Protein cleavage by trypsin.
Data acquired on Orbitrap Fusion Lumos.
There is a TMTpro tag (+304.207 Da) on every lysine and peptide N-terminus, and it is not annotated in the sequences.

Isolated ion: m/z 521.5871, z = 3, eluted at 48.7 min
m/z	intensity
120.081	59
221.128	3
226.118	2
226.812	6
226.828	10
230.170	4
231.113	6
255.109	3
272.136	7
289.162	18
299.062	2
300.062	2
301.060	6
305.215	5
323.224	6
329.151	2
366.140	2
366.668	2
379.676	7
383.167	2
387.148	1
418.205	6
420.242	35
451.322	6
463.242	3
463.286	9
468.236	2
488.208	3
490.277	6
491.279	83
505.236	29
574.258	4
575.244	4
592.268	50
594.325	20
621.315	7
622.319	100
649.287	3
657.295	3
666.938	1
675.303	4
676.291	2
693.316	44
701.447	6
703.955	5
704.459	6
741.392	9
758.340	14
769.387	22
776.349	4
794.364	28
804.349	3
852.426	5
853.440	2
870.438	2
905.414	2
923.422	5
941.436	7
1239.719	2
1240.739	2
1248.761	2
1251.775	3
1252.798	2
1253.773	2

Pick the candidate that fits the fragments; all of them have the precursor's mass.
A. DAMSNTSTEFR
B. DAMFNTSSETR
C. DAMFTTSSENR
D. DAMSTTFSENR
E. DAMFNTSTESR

The answer is DAMFTTSSENR, option C. In terms of matched b and y ions, the counts are 5 for A, 6 for B, 12 for C, 7 for D and 6 for E.

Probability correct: 99%
Identified fragments:
289.162 → y2
418.205 → y3
505.236 → y4
592.268 → y5
693.316 → y6
794.364 → y7
941.436 → y8
420.242 → b1
491.279 → b2
622.319 → b3
769.387 → b4
870.438 → b5
272.136 → y2-NH3
488.208 → y4-NH3
574.258 → y5-H2O
575.244 → y5-NH3
675.303 → y6-H2O
676.291 → y6-NH3
776.349 → y7-H2O
923.422 → y8-H2O
852.426 → b5-H2O
463.286 → a2
594.325 → a3
741.392 → a4
120.081 → immonium F
305.215 → tag ion